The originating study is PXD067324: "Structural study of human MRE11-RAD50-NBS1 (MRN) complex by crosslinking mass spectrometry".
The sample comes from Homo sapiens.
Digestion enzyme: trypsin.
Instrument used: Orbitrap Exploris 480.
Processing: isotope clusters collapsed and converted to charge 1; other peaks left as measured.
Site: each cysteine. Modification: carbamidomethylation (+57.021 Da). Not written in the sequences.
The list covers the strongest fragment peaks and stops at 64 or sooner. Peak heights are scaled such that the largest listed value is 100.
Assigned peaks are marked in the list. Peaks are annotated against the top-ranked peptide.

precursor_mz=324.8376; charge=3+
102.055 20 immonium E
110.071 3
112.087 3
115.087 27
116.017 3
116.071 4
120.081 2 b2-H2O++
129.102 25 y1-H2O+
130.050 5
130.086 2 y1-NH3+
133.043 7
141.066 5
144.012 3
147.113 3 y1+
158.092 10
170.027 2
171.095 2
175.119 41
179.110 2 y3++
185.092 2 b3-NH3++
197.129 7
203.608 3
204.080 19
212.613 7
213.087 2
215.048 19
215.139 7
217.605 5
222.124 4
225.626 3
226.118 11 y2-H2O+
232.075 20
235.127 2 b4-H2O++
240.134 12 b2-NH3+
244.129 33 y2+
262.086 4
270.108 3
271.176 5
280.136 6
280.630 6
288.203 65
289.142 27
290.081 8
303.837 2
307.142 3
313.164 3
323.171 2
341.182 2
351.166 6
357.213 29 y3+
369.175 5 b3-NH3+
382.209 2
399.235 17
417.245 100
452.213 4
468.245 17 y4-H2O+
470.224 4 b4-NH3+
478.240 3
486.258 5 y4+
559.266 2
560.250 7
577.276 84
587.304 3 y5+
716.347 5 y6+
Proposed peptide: QKETELN[Ammonia-loss]K 75%
Neutral mass: 971.491 Da